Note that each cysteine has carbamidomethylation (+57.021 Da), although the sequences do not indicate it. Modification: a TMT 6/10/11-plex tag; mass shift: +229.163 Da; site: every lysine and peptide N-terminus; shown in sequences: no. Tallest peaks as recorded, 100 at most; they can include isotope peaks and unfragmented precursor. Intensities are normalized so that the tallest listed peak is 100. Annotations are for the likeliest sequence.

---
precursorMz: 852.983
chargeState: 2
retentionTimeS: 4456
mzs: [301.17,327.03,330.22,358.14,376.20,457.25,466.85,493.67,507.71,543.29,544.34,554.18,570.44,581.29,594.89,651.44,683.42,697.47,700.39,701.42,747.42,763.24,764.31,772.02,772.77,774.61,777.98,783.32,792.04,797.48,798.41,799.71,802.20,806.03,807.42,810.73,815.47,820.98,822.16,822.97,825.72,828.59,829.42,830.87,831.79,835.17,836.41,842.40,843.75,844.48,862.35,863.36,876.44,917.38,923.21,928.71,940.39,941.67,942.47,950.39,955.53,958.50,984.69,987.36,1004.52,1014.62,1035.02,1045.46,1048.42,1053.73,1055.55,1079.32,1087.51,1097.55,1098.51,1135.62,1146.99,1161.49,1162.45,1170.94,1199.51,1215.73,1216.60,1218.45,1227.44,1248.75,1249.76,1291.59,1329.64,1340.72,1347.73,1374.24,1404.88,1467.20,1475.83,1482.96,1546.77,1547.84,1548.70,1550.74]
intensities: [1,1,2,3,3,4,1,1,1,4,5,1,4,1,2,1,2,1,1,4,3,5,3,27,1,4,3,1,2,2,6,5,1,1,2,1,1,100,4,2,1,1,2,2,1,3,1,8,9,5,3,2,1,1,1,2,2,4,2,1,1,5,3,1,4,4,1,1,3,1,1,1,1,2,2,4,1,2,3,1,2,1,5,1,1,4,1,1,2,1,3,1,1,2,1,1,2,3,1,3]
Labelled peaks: 376.20 -> y1 +K, 747.42 -> y4 +EEI, 1004.52 -> y6 +QE, 1135.62 -> y7 +M, 1248.75 -> y8 +L, 1347.73 -> y9 +V, 358.14 -> b1 +Q, 457.25 -> b2 +V, 570.44 -> b3 +L, 701.42 -> b4 +M, 958.50 -> b6 +QE, 1216.60 -> b8 +EE, 1329.64 -> b9 +I, 1199.51 -> b8-17, 843.75 -> parent-18^2, 1249.76 -> y8+i
Likeliest peptide: QVLMQEEEIK [0.99]
Modifications: only the fixed ones
Elemental formula: C69[13C]8H131N15[15N]2O23S
Explained intensity: 17%
Species: Homo sapiens
Neutral mass: 1703.951 Da

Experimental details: Taxonomy: Homo sapiens. Sample details: fraction: 18. Enzymatic digestion was performed using trypsin. Spectra from Orbitrap Fusion Lumos, fragmentation method CID. Fragment m/z values are accurate only to about 0.5.